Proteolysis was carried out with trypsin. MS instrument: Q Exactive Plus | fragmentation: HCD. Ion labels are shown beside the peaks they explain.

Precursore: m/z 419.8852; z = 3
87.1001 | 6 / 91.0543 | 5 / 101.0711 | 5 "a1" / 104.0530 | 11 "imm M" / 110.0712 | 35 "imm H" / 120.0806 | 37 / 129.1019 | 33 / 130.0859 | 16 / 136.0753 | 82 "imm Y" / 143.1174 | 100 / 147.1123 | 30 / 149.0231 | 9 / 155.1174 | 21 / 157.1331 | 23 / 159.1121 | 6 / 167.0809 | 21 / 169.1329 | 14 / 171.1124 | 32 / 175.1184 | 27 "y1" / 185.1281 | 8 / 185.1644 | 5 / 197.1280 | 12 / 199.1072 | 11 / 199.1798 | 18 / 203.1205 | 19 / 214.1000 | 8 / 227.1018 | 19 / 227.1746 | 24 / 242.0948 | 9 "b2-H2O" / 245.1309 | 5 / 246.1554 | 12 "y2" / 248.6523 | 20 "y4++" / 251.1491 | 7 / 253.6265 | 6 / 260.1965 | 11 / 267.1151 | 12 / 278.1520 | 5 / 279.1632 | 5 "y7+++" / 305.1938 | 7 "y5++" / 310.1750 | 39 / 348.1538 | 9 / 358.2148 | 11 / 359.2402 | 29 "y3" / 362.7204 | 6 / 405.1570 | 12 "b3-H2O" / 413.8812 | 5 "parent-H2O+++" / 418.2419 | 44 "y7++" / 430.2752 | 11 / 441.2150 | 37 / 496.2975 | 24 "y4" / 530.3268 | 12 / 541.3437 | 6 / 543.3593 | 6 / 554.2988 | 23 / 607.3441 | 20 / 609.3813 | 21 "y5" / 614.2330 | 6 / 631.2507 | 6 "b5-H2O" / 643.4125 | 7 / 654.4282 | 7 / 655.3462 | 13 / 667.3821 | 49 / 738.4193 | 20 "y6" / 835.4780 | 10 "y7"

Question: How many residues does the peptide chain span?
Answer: The peptide has 10 residues.

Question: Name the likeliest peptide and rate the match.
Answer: QMYPELHIAR - firm